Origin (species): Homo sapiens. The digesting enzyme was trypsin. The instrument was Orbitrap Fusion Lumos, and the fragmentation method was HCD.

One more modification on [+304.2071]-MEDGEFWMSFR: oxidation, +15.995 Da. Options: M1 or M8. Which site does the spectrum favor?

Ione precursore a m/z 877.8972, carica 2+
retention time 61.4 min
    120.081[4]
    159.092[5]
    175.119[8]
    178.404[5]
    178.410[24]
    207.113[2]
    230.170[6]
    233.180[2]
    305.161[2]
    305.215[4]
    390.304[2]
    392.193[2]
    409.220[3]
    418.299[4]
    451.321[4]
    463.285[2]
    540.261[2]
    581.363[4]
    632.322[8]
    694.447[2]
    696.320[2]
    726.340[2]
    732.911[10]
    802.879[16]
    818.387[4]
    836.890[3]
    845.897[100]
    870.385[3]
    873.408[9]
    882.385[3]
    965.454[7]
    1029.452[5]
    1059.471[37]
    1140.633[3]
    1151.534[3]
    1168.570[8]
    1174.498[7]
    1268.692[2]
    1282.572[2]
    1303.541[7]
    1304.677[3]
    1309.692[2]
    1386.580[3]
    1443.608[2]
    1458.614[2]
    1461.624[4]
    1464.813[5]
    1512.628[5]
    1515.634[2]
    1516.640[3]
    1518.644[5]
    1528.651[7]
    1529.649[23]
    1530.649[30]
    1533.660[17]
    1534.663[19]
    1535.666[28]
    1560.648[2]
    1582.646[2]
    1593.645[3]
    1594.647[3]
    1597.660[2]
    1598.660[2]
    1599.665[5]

Judged by y6 at 873.408, y8 at 1059.471 and y10 at 1303.541, the fit is to M1 and not to M8. The modified residue is M1: [+304.2071]-M[+15.9949]EDGEFWMSFR.

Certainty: 99%
Fragment assignments:
immonium F 120.081
immonium W 159.092
y1 175.119
y2-NH3 305.161
tag ion 305.215
y3-NH3 392.193
y3 409.220
y4 540.261
b3-CH4SO 632.322
b3 696.320
y5 726.340
b5-CH4SO 818.387
precursor-CH4SO 2+ 845.897
y6 873.408
b5 882.385
b6-CH4SO 965.454
b6 1029.452
y8 1059.471
b7-CH4SO 1151.534
y9 1174.498
b8-CH4SO 1282.572
y10 1303.541